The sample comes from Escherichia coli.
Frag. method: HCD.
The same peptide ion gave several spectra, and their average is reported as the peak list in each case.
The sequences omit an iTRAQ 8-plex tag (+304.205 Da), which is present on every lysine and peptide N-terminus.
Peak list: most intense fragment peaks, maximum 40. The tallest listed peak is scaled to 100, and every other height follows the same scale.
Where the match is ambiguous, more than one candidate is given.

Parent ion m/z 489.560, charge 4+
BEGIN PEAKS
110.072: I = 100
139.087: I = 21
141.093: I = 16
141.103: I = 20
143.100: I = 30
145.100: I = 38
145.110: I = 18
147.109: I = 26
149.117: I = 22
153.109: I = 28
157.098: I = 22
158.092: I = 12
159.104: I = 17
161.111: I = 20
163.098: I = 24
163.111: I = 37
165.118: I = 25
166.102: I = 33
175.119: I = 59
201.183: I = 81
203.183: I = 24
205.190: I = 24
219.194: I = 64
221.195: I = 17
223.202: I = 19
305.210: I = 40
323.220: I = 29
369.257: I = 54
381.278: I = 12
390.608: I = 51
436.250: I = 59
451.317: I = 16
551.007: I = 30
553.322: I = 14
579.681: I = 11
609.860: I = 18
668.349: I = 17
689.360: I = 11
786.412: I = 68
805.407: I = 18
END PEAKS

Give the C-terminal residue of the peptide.
Arginine, i.e. R.

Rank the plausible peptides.
1) KKPAEINSR | high

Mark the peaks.
175.119 y1+; 689.360 y6+; 786.412 y7+; 609.860 y8++; 369.257 b1++; 390.608 b2+++; 158.092 y1-NH3+; 305.210 tag ion

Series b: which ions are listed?
b1 and b2.

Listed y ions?
y1, y6, y7 and y8.